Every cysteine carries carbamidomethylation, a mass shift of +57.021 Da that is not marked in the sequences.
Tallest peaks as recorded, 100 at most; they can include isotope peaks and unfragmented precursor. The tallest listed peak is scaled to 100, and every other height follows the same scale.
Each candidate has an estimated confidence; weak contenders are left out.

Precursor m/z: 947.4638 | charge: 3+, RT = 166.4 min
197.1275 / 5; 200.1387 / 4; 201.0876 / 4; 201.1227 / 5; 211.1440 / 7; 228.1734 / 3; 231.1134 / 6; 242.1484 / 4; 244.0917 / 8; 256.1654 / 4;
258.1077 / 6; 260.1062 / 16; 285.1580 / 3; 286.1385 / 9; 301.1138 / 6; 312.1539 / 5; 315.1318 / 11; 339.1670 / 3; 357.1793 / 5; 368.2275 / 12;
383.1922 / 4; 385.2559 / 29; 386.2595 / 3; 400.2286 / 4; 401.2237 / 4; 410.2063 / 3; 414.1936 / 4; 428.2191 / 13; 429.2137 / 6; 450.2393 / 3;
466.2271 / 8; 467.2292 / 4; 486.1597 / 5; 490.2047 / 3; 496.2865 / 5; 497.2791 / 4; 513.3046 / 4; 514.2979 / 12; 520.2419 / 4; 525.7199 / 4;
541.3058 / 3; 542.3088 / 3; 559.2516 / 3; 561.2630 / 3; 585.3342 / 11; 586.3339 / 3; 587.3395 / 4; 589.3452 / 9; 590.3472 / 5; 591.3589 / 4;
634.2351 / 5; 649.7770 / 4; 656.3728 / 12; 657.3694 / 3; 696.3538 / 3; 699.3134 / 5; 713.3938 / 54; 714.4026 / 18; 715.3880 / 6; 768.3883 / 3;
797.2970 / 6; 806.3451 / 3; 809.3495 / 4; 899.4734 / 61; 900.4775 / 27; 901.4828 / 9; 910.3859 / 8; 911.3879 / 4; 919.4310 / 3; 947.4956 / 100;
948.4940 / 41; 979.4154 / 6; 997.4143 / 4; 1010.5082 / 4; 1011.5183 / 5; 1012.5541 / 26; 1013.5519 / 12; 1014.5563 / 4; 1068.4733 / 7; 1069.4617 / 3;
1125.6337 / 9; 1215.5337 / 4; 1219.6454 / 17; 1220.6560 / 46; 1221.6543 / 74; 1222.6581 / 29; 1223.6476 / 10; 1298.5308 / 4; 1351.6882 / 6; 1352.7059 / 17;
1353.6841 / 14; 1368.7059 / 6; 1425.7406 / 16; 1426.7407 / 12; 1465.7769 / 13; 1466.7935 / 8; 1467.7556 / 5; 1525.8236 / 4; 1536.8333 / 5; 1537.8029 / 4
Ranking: {"MQMGGEYLSAFTVGDQLLWGAAEPLR": "99%"}
PTMs: none; Share of listed intensity explained: 41%; Backbone bonds with an ion: 14 of 25; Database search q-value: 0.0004; Species: Cupriavidus metallidurans; Order not shown by the fragments: M1-Q2, M3-E6, A10-V13, G14-Q16, P24-R26
Ion assignments: 201.09 internal AE; 201.12 internal LS; 211.14 internal PL; 242.15 internal QL; 244.09 internal DQ; 260.11 b2; 301.11 internal GDQ; 357.18 internal DQL; 368.23 y3-NH3; 385.26 y3; 386.26 y3 M+1; 450.24 y8(2+); 496.29 y4-H2O; 497.28 y4-NH3; 514.30 y4; 585.33 y5; 586.33 y5 M+1; 634.24 b6; 656.37 y6; 713.39 y7; 714.40 y7 M+1; 797.30 b7; 899.47 y8; 900.48 y8 M+1; 901.48 y8 M+2; 910.39 b8; 911.39 b8 M+1; 997.41 b9; 1012.55 y9; 1013.55 y9 M+1; 1014.56 y9 M+2; 1125.63 y10; 1351.69 y12-NH3; 1425.74 y13; 1426.74 y13 M+1

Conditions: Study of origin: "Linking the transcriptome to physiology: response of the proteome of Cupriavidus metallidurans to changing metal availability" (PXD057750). The sample was sourced from Cupriavidus metallidurans CH34. Sample details: medium: Tris-buffered mineral salt medium with sodium gluconate. The protease used was trypsin. Fragmentation was carried out by HCD, with Orbitrap Exploris 480 as the instrument.